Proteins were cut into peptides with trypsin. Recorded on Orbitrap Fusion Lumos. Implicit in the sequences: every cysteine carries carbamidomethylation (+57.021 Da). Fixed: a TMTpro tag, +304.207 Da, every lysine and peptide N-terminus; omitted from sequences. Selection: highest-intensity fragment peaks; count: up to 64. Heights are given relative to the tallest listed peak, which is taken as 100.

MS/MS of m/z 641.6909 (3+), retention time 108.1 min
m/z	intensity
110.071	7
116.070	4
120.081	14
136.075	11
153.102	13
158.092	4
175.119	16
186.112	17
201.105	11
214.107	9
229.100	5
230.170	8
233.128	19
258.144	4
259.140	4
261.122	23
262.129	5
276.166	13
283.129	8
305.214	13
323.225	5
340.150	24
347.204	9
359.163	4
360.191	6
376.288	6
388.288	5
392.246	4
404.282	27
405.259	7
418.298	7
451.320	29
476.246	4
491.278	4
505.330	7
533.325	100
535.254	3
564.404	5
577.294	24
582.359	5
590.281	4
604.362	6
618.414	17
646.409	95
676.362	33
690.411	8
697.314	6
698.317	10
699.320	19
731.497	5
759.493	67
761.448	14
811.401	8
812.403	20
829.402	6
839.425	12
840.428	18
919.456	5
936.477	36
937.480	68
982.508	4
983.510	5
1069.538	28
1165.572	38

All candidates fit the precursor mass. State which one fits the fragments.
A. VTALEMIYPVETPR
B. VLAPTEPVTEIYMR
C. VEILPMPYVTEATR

The answer is C, VEILPMPYVTEATR. b and y ions with a match: 3 for A, 3 for B and 12 for C.

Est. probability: 99%
Annotation:
533.325: b2
646.409: b3
759.493: b4
936.477: y8
676.362: y6
404.282: b1
577.294: y5
261.122: PY internal
233.128: PY-CO internal
618.414: a3
175.119: y1
305.214: whole tag
276.166: y2
839.425: y7
201.105: PM-CO internal
136.075: immonium Y
347.204: y3
505.330: a2
360.191: PYV internal
376.288: a1
731.497: a4
919.456: y8-NH3
229.100: PM internal
158.092: y1-NH3
259.140: y2-NH3
590.281: PYVTE internal
476.246: y4